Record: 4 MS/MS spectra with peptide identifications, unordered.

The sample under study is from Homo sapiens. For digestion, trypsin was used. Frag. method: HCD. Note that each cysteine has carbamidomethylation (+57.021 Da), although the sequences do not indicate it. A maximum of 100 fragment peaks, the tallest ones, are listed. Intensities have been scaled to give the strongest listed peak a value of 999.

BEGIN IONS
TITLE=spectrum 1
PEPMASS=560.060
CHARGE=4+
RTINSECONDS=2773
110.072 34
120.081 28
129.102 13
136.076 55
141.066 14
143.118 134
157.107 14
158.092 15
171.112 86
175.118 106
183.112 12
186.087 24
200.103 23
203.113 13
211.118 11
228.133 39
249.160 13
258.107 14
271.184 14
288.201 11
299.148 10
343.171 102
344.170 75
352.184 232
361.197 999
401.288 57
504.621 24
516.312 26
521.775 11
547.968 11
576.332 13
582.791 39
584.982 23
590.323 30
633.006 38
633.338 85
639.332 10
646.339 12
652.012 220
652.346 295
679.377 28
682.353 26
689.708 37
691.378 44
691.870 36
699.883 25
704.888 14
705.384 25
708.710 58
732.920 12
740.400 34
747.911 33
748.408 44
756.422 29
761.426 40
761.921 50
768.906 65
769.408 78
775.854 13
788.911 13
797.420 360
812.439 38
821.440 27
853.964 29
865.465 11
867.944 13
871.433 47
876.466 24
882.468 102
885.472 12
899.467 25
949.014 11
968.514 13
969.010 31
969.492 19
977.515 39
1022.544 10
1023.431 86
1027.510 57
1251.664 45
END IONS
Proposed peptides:
1. LGIGGAQELSLRPLEARDWR - 99%
Cleavages seen: 11 of 19; Protein match: Phostensin (PPP1R18, Q6NYC8); Species: Homo sapiens; Observed mass: 2236.211 Da
Matched peaks: a2 (143.118); y1-18 (157.107); y1-17 (158.092); b2 (171.112); y1 (175.118); internal GGA (186.087); internal AQ (200.103); internal GIG (228.133); internal QE (258.107); internal ARD (343.171); y2-17 (344.170); y5(2+) (352.184); y2 (361.197); y12(3+) (504.621); y8(2+) (521.775); y14(3+) (590.323); y16(3+) (633.006); y17(3+) (652.012); y17(3+) M+1 (652.346); internal PLEARD (682.353); y18(3+) (689.708); y11(2+) (699.883); y19(3+) (708.710); y12-17(2+) (747.911); y12-17(2+) M+1 (748.408); y12(2+) (756.422); y13-17(2+) (812.439); y14-17(2+) (876.466); y17-18(2+) (968.514); y17-17(2+) (969.010); y17(2+) (977.515); b11-17 (1022.544)

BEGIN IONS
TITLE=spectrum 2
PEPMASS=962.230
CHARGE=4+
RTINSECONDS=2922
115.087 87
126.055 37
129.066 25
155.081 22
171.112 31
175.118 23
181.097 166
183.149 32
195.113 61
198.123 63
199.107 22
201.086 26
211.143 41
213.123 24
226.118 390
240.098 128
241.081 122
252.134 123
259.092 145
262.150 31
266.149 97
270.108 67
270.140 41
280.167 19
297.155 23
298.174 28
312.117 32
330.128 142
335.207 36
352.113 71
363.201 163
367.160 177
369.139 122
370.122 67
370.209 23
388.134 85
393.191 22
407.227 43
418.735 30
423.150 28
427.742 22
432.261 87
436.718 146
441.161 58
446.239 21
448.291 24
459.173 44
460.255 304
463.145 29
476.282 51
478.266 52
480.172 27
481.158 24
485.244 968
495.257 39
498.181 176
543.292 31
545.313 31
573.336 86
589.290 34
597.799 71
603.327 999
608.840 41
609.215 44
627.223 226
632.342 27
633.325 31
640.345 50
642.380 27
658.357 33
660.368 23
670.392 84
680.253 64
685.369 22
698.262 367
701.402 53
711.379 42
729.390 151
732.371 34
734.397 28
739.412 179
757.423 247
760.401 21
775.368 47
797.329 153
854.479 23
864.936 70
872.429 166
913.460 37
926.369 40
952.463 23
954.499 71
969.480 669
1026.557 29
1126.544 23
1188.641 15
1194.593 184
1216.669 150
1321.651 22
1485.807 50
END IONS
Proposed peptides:
1. [-17.0265]-QQEEEAVELQPPPPAPLSPPPPAPTAPQPPGDPLMSR - 99%
Cleavages seen: 18 of 36; Protein match: Phostensin (PPP1R18, Q6NYC8); Species: Homo sapiens; Observed mass: 3844.891 Da
Matched peaks: internal PG (155.081); internal AV (171.112); y1 (175.118); internal PT-18 (181.097); internal PL-28 (183.149); internal PP (195.113); internal QP-28 (198.123); internal PT (199.107); internal EA (201.086); internal PL (211.143); internal QP (226.118); b2 (240.098); internal EE-18 (241.081); internal PPG (252.134); internal EE (259.092); y2 (262.150); internal PPA (266.149); internal PGD (270.108); internal PLS-18 (280.167); internal APQ (297.155); internal PLS (298.174); internal EEA-18 (312.117); internal EEA (330.128); b3-17 (352.113); internal PPPA (363.201); internal PPGD (367.160); b3 (369.139); internal EEE-18 (370.122); internal EEE (388.134); y3 (393.191); y8(2+) (436.718); internal EEEA (459.173); internal PPPPA (460.255); internal PPAPL (476.282); b4-18 (480.172); b4-17 (481.158); y9(2+) (485.244); internal PTAPQ (495.257); b4 (498.181); internal PPPAPL (573.336); y11-17(2+) (589.290); y11(2+) (597.799); y5 (603.327); b5-18 (609.215); b5 (627.223); b6-18 (680.253); b6 (698.262); y14(2+) (732.371); y7 (775.368); b7 (797.329); y17(2+) (864.936); y8 (872.429); y18(2+) (913.460); b8 (926.369); y9 (969.480); y11 (1194.593)

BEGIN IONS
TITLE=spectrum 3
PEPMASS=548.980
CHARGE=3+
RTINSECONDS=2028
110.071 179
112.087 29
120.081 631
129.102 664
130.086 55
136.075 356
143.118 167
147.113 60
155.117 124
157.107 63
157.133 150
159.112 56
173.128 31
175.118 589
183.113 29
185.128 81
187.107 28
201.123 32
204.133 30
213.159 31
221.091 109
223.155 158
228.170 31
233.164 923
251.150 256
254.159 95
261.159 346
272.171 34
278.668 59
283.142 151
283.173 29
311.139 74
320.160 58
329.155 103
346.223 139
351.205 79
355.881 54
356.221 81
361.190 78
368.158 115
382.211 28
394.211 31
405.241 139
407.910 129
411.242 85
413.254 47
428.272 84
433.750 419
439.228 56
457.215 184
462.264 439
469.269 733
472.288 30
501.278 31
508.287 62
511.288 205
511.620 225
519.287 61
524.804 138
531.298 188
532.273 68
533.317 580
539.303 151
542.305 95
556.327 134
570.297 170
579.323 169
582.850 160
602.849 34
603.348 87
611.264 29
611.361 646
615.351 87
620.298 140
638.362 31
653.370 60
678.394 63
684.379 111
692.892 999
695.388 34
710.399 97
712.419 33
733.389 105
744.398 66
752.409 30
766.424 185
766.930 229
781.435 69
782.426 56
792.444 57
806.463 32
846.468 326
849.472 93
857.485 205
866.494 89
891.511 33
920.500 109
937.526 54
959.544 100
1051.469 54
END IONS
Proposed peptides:
1. LFYGVKAGPGVGAPRR - 99%
Cleavages seen: 12 of 15; Protein match: Phostensin (PPP1R18, Q6NYC8); Species: Homo sapiens; Observed mass: 1643.918 Da
Matched peaks: Imm-R-17 (112.087); Imm-F (120.081); Imm-Y (136.075); y1-18 (157.107); y1 (175.118); internal YG (221.091); internal VK (228.170); a2 (233.164); internal PR (254.159); b2 (261.159); y5(2+) (278.668); internal FY-28 (283.142); internal FY (311.139); internal YGV (320.160); internal FYG (368.158); y8(2+) (405.241); y13(3+) (407.910); y3-17 (411.242); y3 (428.272); y9(2+) (433.750); y14(3+) (462.264); y10(2+) (469.269); y15(3+) (511.288); y15(3+) M+1 (511.620); y11-17(2+) (524.804); y11(2+) (533.317); y5-17 (539.303); y5 (556.327); y12(2+) (582.850); y13-17(2+) (602.849); y13(2+) (611.361); y14-17(2+) (684.379); y14(2+) (692.892); y7-17 (695.388); y7 (712.419); y15(2+) (766.424); y15(2+) M+1 (766.930); y8-17 (792.444); y9-17 (849.472); y9 (866.494); y10-17 (920.500); y10 (937.526)

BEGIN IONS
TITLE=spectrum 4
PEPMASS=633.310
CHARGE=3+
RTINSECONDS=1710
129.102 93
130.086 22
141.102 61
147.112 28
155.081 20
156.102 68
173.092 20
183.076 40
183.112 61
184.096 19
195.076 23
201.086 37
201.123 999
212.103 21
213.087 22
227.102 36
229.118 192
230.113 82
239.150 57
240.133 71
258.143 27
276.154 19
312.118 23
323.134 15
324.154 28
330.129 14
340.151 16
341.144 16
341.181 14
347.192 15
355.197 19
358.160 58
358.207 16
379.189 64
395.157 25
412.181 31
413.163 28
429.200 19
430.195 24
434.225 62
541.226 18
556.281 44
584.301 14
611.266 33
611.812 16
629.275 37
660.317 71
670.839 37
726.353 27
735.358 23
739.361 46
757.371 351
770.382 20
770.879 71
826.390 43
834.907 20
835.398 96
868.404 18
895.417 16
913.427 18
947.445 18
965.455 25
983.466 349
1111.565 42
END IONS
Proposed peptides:
1. DIEAQTQKPEPPESAEK picked at isotope +1 - 85%
2. anything else - 15%
Cleavages seen: 12 of 16; Protein match: Phostensin (PPP1R18, Q6NYC8); Species: Homo sapiens; Observed mass: 1896.908 Da (M+1 peak)
Matched peaks: y1-18 (129.102); y1-17 (130.086); y1 (147.112); internal EA-28 (173.092); internal EA-18 (183.076); internal EA (201.086); a2 (201.123); internal QT-18 (212.103); internal PE (227.102); b2 (229.118); internal QT (230.113); y2-18 (258.143); y2 (276.154); internal PEP (324.154); b3-18 (340.151); y3 (347.192); internal KPE (355.197); b3 (358.160); internal TQK (358.207); y7(2+) (379.189); b4 (429.200); internal EAQT (430.195); y4 (434.225); y10(2+) (556.281); internal PPESAE (611.266); y6 (660.317); y12(2+) (670.839); y13-17(2+) (726.353); y7-18 (739.361); y7 (757.371); y14(2+) (770.382); y14(2+) M+1 (770.879); y15-17(2+) (826.390); y15(2+) (834.907); y8-18 (868.404); y9-18 (965.455); y9 (983.466); y10 (1111.565)